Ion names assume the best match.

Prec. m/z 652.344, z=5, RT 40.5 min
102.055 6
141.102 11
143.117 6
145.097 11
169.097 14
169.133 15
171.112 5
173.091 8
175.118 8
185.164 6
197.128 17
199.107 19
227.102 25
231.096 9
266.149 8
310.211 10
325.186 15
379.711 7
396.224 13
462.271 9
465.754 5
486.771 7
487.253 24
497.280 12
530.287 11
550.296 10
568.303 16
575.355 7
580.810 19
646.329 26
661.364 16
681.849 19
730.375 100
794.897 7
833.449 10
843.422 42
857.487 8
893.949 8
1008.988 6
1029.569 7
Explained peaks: 175.118 is y1; 486.771 is y9^2+; 530.287 is y10^2+; 580.810 is y11^2+; 646.329 is y12^2+; 681.849 is y13^2+; 730.375 is y14^2+; 487.253 is y14^3+; 794.897 is y15^2+; 843.422 is y16^2+; 893.949 is y17^2+; 1008.988 is y19^2+; 173.091 is b2; 568.303 is b6; 833.449 is b9; 1029.569 is b11; 550.296 is b6-H2O; 145.097 is a2; 141.102 is int AP-CO; 169.097 is int AP; 169.133 is int PV-CO; 171.112 is int TP-CO; 197.128 is int PV; 199.107 is int TP; 227.102 is int PE; 231.096 is int TE; 266.149 is int APP; 310.211 is int PVI; 325.186 is int PVQ; 396.224 is int APVQ; 462.271 is int PPAPV; 575.355 is int PPAPVI; 102.055 is immonium E
Best candidate: TAPVQAPPAPVIVTETPEPAMTSGVYRPPGAR, almost certain, 99%
Modifications: none
Molecular formula: C145H233N39O44S
Explained intensity: 90%
Protein match: Protein CDV3 homolog (CDV3, Q9UKY7)
Species: Homo sapiens
Observed mass: 3256.684 Da
Stretches of unproven order: T1-A2, P3-A6, P7-A9, P10-V11, I12-V13, T14-E15, G24-A31

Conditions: The origin of the sample is Homo sapiens. Experimental condition: run type: fraction series; strain: HCCLM3; material: cells; health: hepatocellular carcinoma; method: Q Exactive, data-dependent LC-MS/MS. Acquired with HCD fragmentation.